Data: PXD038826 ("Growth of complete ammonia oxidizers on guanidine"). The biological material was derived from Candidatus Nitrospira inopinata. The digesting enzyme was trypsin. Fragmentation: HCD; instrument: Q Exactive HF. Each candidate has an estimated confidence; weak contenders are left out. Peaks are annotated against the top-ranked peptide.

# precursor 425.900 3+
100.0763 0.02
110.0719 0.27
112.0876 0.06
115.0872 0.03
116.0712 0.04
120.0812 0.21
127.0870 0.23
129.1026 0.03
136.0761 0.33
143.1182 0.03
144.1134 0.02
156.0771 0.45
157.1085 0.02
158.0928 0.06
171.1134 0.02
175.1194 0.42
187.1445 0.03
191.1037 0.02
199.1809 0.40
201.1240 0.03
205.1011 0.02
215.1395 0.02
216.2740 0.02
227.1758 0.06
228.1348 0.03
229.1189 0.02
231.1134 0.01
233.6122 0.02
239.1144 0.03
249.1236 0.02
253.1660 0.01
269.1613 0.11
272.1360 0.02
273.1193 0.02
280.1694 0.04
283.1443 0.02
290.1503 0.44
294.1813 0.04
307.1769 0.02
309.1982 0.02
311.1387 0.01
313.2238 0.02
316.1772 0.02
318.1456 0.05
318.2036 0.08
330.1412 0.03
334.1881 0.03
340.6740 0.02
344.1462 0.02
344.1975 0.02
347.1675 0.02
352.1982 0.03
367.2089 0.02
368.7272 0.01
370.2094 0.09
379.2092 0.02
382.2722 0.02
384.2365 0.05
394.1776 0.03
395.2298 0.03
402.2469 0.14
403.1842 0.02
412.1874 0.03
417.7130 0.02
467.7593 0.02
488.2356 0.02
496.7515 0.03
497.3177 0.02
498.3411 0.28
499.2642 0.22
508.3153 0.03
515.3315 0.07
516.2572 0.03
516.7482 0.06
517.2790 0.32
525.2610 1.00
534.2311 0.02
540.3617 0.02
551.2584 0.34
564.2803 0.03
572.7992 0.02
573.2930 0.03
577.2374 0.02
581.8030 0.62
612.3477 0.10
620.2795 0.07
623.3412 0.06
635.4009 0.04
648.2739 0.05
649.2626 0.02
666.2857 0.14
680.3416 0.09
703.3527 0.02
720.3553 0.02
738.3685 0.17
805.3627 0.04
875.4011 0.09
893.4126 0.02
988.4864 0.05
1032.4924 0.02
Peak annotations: 525.26 (y10++), 581.80 (y11++), 290.15 (y2), 175.12 (y1), 199.18 (a2), 551.26 (y5), 120.08 (immonium F), 666.29 (y6), 227.18 (b2), 158.09 (y1-NH3), 112.09 (immonium R-NH3), 516.75 (y10-NH3++), 384.24 (internal-GGIR), 648.27 (y6-H2O), 805.36 (y7-NH3), 496.75 (y9++), 330.14 (y3-NH3), 516.26 (y10-H2O++), 228.13 (internal-LGG), 143.12 (internal-LG-CO), 573.29 (y11-NH3++), 403.18 (y7-NH3++), 649.26 (y6-NH3), 534.23 (y5-NH3), 347.17 (y3), 273.12 (y2-NH3), 1032.49 (y10-NH3), 488.24 (y9-NH3++), 157.11 (y1-H2O), 171.11 (internal-LG), 572.80 (y11-H2O++), 272.14 (y2-H2O)
Interpretation: ILGGIRN[Deamidated]GFGDR
Est. probability: 99%
Formula: C55H90N18O17; Calculated mass: 1274.6731 Da; Matched intensity: 50%; Bonds covered: 8 of 11; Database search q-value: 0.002; Source protein: Putative Outer membrane efflux protein (NITINOP_0491, A0A0S4KT17); Location: 118-129; Organism: Candidatus Nitrospira; Precursor neutral mass: 1274.678 Da; Residues the ladder does not order: G4-R6, G8-F9